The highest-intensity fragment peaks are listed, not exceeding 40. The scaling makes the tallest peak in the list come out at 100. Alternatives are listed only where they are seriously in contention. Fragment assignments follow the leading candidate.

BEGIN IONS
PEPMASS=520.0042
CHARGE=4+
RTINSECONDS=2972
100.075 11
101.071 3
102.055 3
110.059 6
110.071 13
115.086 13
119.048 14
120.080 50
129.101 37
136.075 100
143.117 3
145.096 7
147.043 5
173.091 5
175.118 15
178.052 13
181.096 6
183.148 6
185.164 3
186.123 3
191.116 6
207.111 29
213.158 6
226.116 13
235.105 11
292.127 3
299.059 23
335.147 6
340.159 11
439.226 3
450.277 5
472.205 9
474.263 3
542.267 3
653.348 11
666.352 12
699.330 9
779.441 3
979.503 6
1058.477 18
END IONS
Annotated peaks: 175.118: y1 +R, 335.147: y2 +C[Carbamidomethyl], 472.205: y3 +H, 699.330: y5 +NI, 1058.477: y8 +PFD, 542.267: y13+++, 235.105: b2 +YA, 207.111: a2, 226.116: int. PQ, 340.159: int. PQN, 439.226: int. PQNV, 101.071: imm(Q), 110.071: imm(H), 120.080: imm(F), 136.075: imm(Y)
Possible sequences:
#1 YAAFPQNVKPFDNIHC[Carbamidomethyl]R | 90%
Molecular formula: C94H137N27O25S
Theoretical neutral mass: 2076.0000 Da
Share of listed intensity explained: 58%
Bond coverage: 7 of 16
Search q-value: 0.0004
Order not shown by the fragments: Y1-A2, A3-F4, P5-K9, P10-D12, N13-I14

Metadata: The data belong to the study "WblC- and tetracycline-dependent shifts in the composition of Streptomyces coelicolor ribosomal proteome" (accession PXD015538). Sampled organism(s): Streptomyces coelicolor A3(2). Sample conditions: strain: A3(2); material: 70S ribosome fraction; genotype: wblC deletion mutant; treatment: tetracycline; dose: 0.25 µg/ml; time: 2 h. Digest: trypsin. Acquired on Q Exactive with HCD.